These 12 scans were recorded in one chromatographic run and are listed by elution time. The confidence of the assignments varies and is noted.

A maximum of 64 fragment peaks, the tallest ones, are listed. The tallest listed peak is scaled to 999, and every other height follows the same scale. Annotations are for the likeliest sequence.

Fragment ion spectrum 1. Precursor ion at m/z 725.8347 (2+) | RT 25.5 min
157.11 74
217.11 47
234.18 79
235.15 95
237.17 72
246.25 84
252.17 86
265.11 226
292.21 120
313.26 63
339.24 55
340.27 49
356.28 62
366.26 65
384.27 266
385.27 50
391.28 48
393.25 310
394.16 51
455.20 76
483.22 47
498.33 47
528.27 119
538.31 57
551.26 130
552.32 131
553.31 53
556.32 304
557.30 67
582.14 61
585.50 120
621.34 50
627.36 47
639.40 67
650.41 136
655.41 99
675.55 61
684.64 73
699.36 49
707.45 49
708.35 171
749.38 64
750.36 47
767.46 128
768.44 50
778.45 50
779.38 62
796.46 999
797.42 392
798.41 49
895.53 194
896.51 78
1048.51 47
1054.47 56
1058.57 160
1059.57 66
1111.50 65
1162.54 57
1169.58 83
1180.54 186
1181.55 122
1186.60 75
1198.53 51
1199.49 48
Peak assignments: 246.25 is y2 +VK; 498.33 is y4 +HD; 585.50 is y5 +S; 699.36 is y6 +N; 796.46 is y7 +P; 895.53 is y8 +V; 1058.57 is y9 +Y; 1186.60 is y10 +Q; 675.55 is y11^2+ +M[Dioxidation]; 265.11 is b2 +TM[Dioxidation]; 393.25 is b3 +Q; 556.32 is b4 +Y; 655.41 is b5 +V; 778.45 is y7-18; 779.38 is y7-17; 1169.58 is y10-17; 538.31 is b4-18; 237.17 is a2; 528.27 is a4; 627.36 is a5; 394.16 is b3 13C; 557.30 is b4 13C; 797.42 is y7 13C; 896.51 is y8 13C; 1059.57 is y9 13C
Top hit: TM[Dioxidation]QYVPNSHDVK (prob. 90%)

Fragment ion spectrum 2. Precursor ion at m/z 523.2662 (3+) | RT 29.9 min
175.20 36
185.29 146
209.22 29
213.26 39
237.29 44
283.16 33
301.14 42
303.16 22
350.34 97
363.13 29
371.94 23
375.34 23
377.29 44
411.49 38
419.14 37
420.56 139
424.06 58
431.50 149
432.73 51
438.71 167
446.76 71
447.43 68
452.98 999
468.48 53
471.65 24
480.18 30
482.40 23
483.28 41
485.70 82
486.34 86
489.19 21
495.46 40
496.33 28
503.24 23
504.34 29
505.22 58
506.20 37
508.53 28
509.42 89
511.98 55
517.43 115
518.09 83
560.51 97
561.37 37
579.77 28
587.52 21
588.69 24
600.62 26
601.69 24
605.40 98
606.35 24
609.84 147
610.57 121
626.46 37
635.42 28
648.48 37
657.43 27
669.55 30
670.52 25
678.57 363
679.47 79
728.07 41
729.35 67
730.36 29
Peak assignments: 175.20 is y1 +R; 375.34 is y3 +TV; 504.34 is y4 +E; 605.40 is y5 +T; 420.56 is y7^2+ +PH; 560.51 is y9^2+ +E[Cation:Na]E; 609.84 is y10^2+ +V; 678.57 is y11^2+ +H; 452.98 is y11^3+; 485.70 is y12^3+ +V; 213.26 is b2 +LV; 350.34 is b3 +H; 729.35 is b6 +VE[Cation:Na]E; 486.34 is y4-18; 185.29 is a2; 517.43 is precursor-18^3+; 606.35 is y5 13C; 730.36 is b6 13C
Top hit: LVHVEEPHTETVR with a sodium ion in place of a proton (+21.982 Da); the site is not settled (prob. 90%)

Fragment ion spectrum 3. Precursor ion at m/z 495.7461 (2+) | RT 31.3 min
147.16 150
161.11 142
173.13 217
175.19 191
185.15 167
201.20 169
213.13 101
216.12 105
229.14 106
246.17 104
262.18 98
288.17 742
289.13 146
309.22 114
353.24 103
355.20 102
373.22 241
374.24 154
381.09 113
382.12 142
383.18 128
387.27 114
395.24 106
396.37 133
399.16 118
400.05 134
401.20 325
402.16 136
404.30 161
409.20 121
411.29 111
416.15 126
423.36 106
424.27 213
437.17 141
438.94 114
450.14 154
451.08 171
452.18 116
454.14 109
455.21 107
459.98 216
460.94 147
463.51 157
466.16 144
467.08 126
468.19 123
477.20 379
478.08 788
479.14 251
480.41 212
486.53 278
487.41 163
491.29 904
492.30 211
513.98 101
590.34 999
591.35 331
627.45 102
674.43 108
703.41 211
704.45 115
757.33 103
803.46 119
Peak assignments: 175.19 is y1 +R; 246.17 is y2 +A; 404.30 is y4 +SA; 491.29 is y5 +S; 590.34 is y6 +V; 703.41 is y7 +I; 173.13 is b2 +N[Deamidated]G; 288.17 is b3 +D; 401.20 is b4 +I; 674.43 is b7 +VSS; 229.14 is y2-17; 387.27 is y4-17; 373.22 is a4; 492.30 is y5 13C; 591.35 is y6 13C; 704.45 is y7 13C
Top hit: N[Deamidated]GDIVSSAAR (prob. 95%)

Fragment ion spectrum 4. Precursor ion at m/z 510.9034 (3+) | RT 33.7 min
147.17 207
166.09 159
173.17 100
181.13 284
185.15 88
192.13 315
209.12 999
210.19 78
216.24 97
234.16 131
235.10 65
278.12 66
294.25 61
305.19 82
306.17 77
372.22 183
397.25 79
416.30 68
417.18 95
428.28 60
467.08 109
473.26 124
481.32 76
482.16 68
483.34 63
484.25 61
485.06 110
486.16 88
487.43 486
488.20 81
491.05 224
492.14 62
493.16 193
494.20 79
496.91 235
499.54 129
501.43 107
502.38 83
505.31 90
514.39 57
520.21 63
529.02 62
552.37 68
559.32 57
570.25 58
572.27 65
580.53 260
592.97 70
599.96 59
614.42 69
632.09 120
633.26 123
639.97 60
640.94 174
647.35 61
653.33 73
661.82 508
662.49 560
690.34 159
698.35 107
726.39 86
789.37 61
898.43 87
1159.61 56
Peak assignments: 147.17 is y1 +K; 234.16 is y2 +S; 305.19 is y3 +A; 570.25 is y5 +NE[Cation:Na]; 698.35 is y6 +Q; 898.43 is y8 +TV; 1159.61 is y11 +GGF; 580.53 is y11^2+; 661.82 is y12^2+ +Y; 487.43 is y13^3+ +H; 209.12 is b2 +AH; 372.22 is b3 +Y; 633.26 is b6 +GGF; 417.18 is b8^2+ +TV; 216.24 is y2-18; 514.39 is y9-18^2+; 181.13 is a2; 505.31 is precursor-18^3+
Top hit: AHYGGFTVQNEASK plus a sodium ion in place of a proton (+21.982 Da), site not determined (prob. 90%)

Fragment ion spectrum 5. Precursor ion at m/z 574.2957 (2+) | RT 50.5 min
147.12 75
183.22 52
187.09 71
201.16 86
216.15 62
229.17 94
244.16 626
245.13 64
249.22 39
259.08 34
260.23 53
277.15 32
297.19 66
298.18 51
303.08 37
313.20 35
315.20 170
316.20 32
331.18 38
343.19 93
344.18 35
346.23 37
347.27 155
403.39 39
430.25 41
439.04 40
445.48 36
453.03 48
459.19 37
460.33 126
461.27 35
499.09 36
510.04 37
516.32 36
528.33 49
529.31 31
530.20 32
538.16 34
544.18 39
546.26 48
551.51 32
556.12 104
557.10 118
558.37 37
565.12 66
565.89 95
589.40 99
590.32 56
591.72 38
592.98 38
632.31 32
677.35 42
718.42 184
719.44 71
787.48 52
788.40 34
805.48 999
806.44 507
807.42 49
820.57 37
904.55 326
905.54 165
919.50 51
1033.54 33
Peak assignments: 147.12 is y1 +K; 260.23 is y2 +L; 347.27 is y3 +S; 460.33 is y4 +L; 589.40 is y5 +E; 718.42 is y6 +E; 805.48 is y7 +S; 904.55 is y8 +V; 1033.54 is y9 +E; 244.16 is b3 +GGE; 343.19 is b4 +V; 430.25 is b5 +S; 787.48 is y7-18; 216.15 is a3; 315.20 is a4; 461.27 is y4 13C; 719.44 is y6 13C; 806.44 is y7 13C; 905.54 is y8 13C
Top hit: GGEVSEELSLK (prob. 99%)

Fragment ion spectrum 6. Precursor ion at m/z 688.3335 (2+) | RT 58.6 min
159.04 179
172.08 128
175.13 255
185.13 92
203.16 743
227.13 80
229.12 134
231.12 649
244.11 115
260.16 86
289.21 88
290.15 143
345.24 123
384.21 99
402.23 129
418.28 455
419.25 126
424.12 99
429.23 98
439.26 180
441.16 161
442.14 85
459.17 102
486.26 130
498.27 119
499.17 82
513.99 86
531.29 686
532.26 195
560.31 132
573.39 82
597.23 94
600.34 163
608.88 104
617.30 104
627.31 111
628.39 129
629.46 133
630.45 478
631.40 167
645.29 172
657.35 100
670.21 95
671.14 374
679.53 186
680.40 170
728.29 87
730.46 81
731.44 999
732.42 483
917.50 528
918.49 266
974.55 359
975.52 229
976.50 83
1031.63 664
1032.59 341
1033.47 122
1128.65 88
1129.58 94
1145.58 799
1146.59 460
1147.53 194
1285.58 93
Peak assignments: 175.13 is y1 +R; 290.15 is y2 +N[Deamidated]; 418.28 is y3 +Q; 531.29 is y4 +I; 630.45 is y5 +V; 731.44 is y6 +T; 917.50 is y7 +W; 974.55 is y8 +G; 1031.63 is y9 +G; 1145.58 is y10 +N; 573.39 is y10^2+; 231.12 is b2 +TE; 345.24 is b3 +N; 402.23 is b4 +G; 459.17 is b5 +G; 645.29 is b6 +W; 384.21 is b4-18; 441.16 is b5-18; 627.31 is b6-18; 728.29 is b7-18; 203.16 is a2; 617.30 is a6; 679.53 is precursor-18^2+; 159.04 is Imm-W; 419.25 is y3 13C; 532.26 is y4 13C; 631.40 is y5 13C; 732.42 is y6 13C; 918.49 is y7 13C; 975.52 is y8 13C; 1032.59 is y9 13C; 1146.59 is y10 13C
Top hit: TENGGWTVIQN[Deamidated]R (prob. 75%); else TENGGWTVIQ[Deamidated]NR (prob. 20%)
The doubt is over which residue is modified.

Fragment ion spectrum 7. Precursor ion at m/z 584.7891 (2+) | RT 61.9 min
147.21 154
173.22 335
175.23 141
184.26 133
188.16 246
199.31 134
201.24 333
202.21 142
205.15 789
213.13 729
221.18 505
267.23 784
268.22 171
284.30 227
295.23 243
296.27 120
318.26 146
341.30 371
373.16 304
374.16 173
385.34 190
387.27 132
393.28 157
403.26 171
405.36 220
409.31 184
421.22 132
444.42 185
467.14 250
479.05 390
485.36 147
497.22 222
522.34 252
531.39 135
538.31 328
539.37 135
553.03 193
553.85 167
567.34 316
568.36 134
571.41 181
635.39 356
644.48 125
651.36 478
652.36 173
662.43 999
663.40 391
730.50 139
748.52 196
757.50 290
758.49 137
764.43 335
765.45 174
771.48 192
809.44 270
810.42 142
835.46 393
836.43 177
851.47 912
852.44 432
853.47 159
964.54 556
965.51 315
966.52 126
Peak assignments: 175.23 is y1 +R; 409.31 is y3 +AM[Dioxidation]; 538.31 is y4 +E; 651.36 is y5 +L; 764.43 is y6 +L; 851.47 is y7 +S; 964.54 is y8 +I; 205.15 is b2 +GM[Oxidation]; 318.26 is b3 +I; 405.36 is b4 +S; 387.27 is b4-18; 539.37 is y4 13C; 652.36 is y5 13C; 765.45 is y6 13C; 852.44 is y7 13C; 965.51 is y8 13C
Top hit: GM[Oxidation]ISLLEAM[Dioxidation]R (prob. 90%)

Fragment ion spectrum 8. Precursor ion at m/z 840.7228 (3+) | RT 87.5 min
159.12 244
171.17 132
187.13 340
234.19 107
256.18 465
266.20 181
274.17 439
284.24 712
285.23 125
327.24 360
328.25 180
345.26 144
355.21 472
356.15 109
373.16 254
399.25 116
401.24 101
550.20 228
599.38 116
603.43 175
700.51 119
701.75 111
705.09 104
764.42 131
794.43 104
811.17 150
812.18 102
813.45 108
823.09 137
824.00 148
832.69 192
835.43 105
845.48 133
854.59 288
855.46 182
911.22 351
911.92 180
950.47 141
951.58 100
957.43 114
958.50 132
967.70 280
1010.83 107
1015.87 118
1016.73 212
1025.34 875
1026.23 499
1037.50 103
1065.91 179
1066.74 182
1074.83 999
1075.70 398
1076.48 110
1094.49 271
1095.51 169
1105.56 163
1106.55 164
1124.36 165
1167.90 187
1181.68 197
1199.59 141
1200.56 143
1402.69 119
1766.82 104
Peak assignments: -
Top hit: unidentified

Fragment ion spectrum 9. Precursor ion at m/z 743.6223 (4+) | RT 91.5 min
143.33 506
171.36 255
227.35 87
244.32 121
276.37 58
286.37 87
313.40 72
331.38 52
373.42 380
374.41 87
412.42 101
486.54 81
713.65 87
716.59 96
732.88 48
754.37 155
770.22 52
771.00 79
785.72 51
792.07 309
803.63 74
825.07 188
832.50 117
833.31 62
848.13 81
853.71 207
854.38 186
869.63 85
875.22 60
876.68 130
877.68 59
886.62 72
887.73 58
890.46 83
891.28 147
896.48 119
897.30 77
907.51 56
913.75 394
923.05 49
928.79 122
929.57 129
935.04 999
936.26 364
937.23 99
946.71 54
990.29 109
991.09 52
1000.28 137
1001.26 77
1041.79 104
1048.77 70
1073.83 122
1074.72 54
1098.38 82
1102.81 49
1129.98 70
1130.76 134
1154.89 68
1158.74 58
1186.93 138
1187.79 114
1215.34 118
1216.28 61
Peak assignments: 276.37 is y2 +EK; 373.42 is y3 +P; 486.54 is y4 +L; 1000.28 is y18^2+; 1073.83 is y19^2+ +M[Oxidation]; 1186.93 is y21^2+ +LL; 853.71 is y23^3+ +SV; 896.48 is y24^3+ +Q; 171.36 is b2 +AV; 286.37 is b3 +D; 1048.77 is b20^2+; 946.71 is b18-18^2+; 990.29 is b19-18^2+; 143.33 is a2; 713.65 is y6 or b7; 876.68 is y7 or b16^2+; 374.41 is y3 13C
Top hit: AVDQSVLLM[Oxidation]KPDAELSASSVYNLLPEK + a calcium ion in place of two protons (+37.947 Da) (site open) (prob. 90%)

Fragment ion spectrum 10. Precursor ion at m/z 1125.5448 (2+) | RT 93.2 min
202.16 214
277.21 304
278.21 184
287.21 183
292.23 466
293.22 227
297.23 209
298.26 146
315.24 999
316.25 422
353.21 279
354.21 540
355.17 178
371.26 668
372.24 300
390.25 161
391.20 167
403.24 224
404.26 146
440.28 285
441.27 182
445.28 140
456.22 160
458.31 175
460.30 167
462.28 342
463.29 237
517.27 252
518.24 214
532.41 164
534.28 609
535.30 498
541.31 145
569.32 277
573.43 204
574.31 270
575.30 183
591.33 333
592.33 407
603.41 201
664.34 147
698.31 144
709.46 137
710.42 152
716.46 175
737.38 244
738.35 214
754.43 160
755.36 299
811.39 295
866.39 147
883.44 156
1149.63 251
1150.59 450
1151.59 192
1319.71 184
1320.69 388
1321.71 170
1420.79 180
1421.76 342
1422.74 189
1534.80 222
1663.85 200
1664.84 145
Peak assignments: -
Top hit: unidentified

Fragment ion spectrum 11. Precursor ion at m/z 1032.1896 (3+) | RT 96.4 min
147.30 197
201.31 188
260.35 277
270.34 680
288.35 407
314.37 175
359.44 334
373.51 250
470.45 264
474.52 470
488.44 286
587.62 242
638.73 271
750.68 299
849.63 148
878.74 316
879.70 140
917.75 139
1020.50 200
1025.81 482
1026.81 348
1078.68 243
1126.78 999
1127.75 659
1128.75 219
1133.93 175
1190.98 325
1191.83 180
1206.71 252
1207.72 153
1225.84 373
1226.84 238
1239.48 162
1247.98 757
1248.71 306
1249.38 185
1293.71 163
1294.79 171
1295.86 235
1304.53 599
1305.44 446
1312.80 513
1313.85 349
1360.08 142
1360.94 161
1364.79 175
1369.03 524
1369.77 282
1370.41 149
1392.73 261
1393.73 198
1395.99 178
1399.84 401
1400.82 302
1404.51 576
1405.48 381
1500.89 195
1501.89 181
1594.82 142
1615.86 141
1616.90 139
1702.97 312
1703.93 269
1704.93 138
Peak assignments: -
Top hit: no reliable match

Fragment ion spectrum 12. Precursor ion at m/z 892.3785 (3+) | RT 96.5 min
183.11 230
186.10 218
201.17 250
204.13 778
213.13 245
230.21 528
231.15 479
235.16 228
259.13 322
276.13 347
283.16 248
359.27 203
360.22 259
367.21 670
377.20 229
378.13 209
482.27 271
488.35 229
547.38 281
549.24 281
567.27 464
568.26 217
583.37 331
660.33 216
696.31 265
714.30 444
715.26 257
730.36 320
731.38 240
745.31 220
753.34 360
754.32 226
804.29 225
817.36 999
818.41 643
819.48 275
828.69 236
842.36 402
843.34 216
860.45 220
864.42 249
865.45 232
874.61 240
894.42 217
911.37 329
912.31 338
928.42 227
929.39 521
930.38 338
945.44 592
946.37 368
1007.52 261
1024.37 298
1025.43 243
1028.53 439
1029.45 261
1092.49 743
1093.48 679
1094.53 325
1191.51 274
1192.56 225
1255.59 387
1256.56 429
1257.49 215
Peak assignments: 204.13 is y2 +GK; 367.21 is y3 +Y; 482.27 is y4 +D; 583.37 is y5 +T; 730.36 is y6 +M[Oxidation]; 817.36 is y7 +S; 946.37 is y8 +Q[Deamidated]; 1093.48 is y9 +F; 547.38 is y9^2+; 1256.56 is y10 +Y; 235.16 is b5^2+; 186.10 is y2-18; 928.42 is y8-18; 864.42 is y14-18^2+; 183.11 is b2-17; 567.27 is b6-17; 568.26 is b6-17 13C; 818.41 is y7 13C; 1094.53 is y9 13C; 1257.49 is y10 13C
Top hit: QADGPDMQSLFTQYFQ[Deamidated]SM[Oxidation]TDYGK (prob. 70%); else QADGPDMQSLFTQ[Deamidated]YFQSM[Oxidation]TDYGK (prob. 20%)
The doubt is over which residue is modified.

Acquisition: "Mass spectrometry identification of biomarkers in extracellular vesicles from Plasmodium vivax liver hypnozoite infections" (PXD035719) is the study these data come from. Experimental condition: material: plasma extracellular vesicles. Protease for the digest: trypsin. Instrument and fragmentation method: Orbitrap Fusion Lumos, HCD. Fragment masses are of low resolution, good to about 0.5 m/z.